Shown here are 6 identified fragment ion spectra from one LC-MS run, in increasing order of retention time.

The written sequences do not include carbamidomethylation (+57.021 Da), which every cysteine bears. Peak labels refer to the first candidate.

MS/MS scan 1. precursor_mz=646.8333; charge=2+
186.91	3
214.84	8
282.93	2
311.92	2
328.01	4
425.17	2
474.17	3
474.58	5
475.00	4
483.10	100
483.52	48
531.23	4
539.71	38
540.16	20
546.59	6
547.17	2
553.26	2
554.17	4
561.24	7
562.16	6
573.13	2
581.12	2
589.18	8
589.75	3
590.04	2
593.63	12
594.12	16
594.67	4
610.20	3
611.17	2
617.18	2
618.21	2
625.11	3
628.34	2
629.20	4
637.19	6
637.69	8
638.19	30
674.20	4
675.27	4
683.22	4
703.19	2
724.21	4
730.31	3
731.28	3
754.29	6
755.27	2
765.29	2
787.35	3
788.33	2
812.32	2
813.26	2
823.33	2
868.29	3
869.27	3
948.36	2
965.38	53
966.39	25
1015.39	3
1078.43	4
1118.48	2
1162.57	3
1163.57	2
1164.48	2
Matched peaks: 311.92 y2, 554.17 y4, 683.22 y5, 754.29 y6, 965.38 y8, 483.10 y8(2+), 1078.43 y9, 539.71 y9(2+), 589.18 y10(2+), 214.84 b2, 328.01 b3, 610.20 b6, 1118.48 b10, 948.36 y8-NH3, 186.91 a2, 637.69 prec-H2O(2+), 755.27 y6 isotope, 966.39 y8 isotope
Plausible peptides:
1) DVLPNAEELHR [0.99]
Molecular formula: C55H89N17O19
Matched intensity: 52%
Bond coverage: 8 of 10

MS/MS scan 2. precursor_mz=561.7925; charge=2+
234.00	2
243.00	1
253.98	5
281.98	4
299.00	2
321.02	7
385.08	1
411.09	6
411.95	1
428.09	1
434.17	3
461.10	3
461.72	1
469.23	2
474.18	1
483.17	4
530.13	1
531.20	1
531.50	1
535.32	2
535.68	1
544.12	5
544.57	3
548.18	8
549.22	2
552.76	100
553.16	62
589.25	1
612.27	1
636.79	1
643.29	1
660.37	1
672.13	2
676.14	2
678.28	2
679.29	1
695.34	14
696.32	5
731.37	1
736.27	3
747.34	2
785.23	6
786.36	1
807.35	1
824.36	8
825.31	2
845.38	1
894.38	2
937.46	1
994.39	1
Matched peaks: 321.02 y3, 434.17 y4, 548.18 y5, 695.34 y6, 824.36 y7, 469.23 y8(2+), 299.00 b3, 281.98 b3-NH3, 411.09 b4-NH3, 672.13 b6-NH3, 785.23 b7-NH3, 552.76 prec-H2O(2+), 411.95 b4-NH3 isotope, 549.22 y5 isotope, 696.32 y6 isotope, 786.36 b7-NH3 isotope, 825.31 y7 isotope
Plausible peptides:
1) QGIEFNLSSK [0.99]
Molecular formula: C49H79N13O17
Matched intensity: 59%
Bond coverage: 6 of 9
From protein: Dihydrolipoyl dehydrogenase (HLI17_23045, A0A7Y2R826)

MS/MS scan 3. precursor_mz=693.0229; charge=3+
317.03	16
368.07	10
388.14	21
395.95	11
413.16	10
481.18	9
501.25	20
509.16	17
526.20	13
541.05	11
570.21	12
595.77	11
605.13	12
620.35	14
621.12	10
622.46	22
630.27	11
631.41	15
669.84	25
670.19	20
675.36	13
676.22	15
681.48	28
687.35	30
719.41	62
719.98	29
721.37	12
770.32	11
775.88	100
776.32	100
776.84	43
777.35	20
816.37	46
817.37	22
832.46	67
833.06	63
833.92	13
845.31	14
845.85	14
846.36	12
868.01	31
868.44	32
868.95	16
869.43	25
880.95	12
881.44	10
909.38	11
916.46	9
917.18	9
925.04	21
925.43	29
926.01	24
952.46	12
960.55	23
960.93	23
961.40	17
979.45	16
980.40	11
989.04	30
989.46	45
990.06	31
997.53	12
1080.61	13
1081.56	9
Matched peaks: 317.03 y3, 388.14 y4, 501.25 y5, 630.27 y6, 687.35 y7, 816.37 y8, 979.45 y9, 605.13 y11(2+), 770.32 b8, 997.53 b10, 631.41 b12(2+), 845.31 b16(2+), 880.95 b17(2+), 916.46 b18(2+), 541.05 y10(2+) or b11-H2O(2+), 1080.61 y10 or b11-H2O, 817.37 y8 isotope, 980.40 y9 isotope
Plausible peptides:
1) LKAEADAAVQTYEGELAAAR [0.99]
Molecular formula: C89H145N25O32
Matched intensity: 20%
Bond coverage: 11 of 19

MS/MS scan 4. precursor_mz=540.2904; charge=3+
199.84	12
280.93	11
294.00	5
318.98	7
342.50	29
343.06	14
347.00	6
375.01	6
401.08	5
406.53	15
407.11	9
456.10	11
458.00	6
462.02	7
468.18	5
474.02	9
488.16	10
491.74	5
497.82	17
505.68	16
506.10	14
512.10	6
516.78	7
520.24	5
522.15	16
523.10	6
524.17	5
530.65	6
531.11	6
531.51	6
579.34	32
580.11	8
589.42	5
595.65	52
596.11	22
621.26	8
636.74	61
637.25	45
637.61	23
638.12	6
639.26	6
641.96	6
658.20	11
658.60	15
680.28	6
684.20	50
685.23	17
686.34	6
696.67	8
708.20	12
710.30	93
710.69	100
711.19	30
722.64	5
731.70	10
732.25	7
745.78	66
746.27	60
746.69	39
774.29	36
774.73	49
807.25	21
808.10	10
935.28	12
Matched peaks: 401.08 y3, 488.16 y4, 684.20 y6, 407.11 y7(2+), 456.10 y8(2+), 505.68 y9(2+), 579.34 y10(2+), 636.74 y11(2+), 710.69 y12(2+), 474.02 y12(3+), 745.78 y13(2+), 774.73 y14(2+), 347.00 b4, 462.02 b5, 708.20 b7, 807.25 b8, 658.60 b13(2+), 685.23 y6 isotope, 808.10 b8 isotope
Plausible peptides:
1) AGAFDFVVKPVSPER [0.99]
Molecular formula: C75H115N19O21
Matched intensity: 41%
Bond coverage: 12 of 14

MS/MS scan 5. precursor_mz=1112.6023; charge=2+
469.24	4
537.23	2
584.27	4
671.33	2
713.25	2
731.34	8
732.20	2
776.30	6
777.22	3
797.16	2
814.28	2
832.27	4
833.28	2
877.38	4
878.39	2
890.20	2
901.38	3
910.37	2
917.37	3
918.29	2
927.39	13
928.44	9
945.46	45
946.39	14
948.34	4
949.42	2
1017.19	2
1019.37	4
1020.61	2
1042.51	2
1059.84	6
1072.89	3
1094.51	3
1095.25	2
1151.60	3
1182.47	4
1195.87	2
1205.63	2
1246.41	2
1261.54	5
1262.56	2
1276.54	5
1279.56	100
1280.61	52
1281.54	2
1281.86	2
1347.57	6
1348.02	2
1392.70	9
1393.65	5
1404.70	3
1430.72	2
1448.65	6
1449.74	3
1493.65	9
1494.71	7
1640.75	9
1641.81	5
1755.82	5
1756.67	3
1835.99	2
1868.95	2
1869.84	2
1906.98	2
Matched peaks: 537.23 y5, 776.30 y8, 877.38 y9, 948.34 y10, 1019.37 y11, 1182.47 y12, 1279.56 y13, 1392.70 y14, 1493.65 y15, 1640.75 y16, 1755.82 y17, 469.24 b4, 584.27 b5, 731.34 b6, 832.27 b7, 945.46 b8, 1042.51 b9, 1205.63 b10, 1276.54 b11, 1347.57 b12, 1448.65 b13, 1261.54 y13-H2O, 713.25 b6-H2O, 814.28 b7-H2O, 927.39 b8-H2O, 917.37 a8, 732.20 b6 isotope, 777.22 y8 isotope, 833.28 b7 isotope, 946.39 b8 isotope, 949.42 y10 isotope, 1280.61 y13 isotope, 1393.65 y14 isotope, 1449.74 b13 isotope, 1494.71 y15 isotope, 1641.81 y16 isotope, 1756.67 y17 isotope
Plausible peptides:
1) KQVIDFTIPYAATPAAFATAK [0.99]
Molecular formula: C105H162N24O29
Matched intensity: 85%
Bond coverage: 11 of 20

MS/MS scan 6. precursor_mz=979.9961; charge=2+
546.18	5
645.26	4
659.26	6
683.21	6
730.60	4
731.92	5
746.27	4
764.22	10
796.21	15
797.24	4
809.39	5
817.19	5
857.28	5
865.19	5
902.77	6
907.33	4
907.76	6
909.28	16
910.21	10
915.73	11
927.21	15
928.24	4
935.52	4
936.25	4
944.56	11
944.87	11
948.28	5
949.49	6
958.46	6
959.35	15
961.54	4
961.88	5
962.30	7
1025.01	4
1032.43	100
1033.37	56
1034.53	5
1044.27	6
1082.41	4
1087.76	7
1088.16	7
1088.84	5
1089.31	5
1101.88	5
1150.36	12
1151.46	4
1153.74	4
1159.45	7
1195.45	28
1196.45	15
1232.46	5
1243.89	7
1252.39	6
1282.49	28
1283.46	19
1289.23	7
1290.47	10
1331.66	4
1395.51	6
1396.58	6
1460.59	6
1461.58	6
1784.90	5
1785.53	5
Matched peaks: 1032.43 y9, 1195.45 y10, 1282.49 y11, 1395.51 y12, 764.22 b7, 927.21 b8, 546.18 b5-H2O, 659.26 b6-H2O, 746.27 b7-H2O, 909.28 b8-H2O, 910.21 b8-H2O isotope, 928.24 b8 isotope, 1033.37 y9 isotope, 1196.45 y10 isotope, 1396.58 y12 isotope
Plausible peptides:
1) TAYDLLSYPNYDLAALR [0.90]
Molecular formula: C90H135N21O28
Matched intensity: 49%
Bond coverage: 4 of 16

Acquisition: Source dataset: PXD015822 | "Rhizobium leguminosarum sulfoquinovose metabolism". Species of origin: Rhizobium cf. leguminosarum. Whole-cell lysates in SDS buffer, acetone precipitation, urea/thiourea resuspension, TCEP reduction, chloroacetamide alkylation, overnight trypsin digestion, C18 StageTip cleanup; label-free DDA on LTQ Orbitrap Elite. Sample details: material: whole cell lysate; treatment: sulfoquinovose. The protease used was trypsin. Mass spectrometer LTQ Orbitrap Elite, fragmentation CID. Low-resolution MS/MS; allow 0.5 m/z on fragment masses.